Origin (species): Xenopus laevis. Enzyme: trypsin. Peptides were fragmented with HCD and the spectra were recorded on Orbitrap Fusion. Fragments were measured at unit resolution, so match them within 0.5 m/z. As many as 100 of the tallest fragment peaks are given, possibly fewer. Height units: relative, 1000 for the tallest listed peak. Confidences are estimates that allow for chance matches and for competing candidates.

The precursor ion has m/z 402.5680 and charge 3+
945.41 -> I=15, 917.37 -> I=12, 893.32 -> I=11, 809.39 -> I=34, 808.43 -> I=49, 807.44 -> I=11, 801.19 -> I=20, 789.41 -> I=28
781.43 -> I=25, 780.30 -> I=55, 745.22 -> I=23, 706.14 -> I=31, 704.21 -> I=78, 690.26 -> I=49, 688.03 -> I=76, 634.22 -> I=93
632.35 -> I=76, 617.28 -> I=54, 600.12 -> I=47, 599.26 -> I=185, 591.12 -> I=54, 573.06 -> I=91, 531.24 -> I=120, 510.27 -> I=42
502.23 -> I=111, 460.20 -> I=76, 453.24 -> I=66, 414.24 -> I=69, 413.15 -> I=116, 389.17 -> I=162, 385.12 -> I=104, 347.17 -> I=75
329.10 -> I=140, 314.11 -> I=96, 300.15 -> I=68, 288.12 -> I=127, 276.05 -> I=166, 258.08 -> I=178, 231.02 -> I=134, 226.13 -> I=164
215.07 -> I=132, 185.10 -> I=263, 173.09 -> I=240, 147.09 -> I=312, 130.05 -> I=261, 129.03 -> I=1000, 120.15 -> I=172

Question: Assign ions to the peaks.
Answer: 147.09 [y1 +K] | 460.20 [y4 +LEA] | 531.24 [y5 +A] | 632.35 [y6 +T] | 276.05 [b2 +FK] | 288.12 [b5^2 +ANI] | 129.03 [y1-H2O] | 258.08 [b2-H2O] | 231.02 [b4^2 or y4^2]

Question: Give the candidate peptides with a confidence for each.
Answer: FKANITALEAK, probability 0.99

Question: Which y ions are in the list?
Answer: y1, y4, y5 and y6.

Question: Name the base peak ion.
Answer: For m/z 129.03, the assignment is y1-H2O: the last residue (K), charge 1+ after loss of water.

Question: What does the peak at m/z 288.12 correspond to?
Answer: The m/z 288.12 peak is b5^2, meaning the first 5 residues (FKANI), charge 2+.

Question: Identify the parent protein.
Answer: Myosin-9 (myh9.L, O93522), residues 1805 to 1815 (shared; other genes: 2).